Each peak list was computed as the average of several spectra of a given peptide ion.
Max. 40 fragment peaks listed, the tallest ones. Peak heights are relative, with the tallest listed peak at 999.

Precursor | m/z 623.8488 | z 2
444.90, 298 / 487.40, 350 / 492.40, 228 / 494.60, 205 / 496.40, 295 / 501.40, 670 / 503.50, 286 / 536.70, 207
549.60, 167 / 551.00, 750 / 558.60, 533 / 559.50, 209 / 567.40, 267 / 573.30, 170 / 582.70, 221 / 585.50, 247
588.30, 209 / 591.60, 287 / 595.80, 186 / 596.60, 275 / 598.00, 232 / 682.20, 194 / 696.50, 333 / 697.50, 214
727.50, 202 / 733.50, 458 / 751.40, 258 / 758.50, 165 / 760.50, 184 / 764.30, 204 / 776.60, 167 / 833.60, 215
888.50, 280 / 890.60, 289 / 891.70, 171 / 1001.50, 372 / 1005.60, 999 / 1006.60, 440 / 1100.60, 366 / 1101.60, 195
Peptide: IQDGHSIHLVK
Probability correct: 0.99
PTMs: none
Matched intensity: 58%
Cleavages seen: 9 of 10
Protein match: Deubiquitination-protection protein dph1 (dph1, Q10169)
Taxon: Schizosaccharomyces pombe
Order taken from the database: S6-I7
Annotated peaks:
y_4	496.40
y_6	696.50
y_7	833.60
y_8	890.60
y_9	1005.60
y_9²⁺	503.50
y_10²⁺	567.40
b_7	751.40
b_8	888.50
b_8²⁺	444.90
b_9	1001.50
b_9²⁺	501.40
b_10	1100.60
b_10²⁺	551.00
b_7-H2O	733.50
y_8 13C	891.70
y_9 13C	1006.60
b_10 13C	1101.60

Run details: The sample analysed here came from Schizosaccharomyces pombe. Dissociation method: CID. Fragment m/z values are accurate only to about 0.5.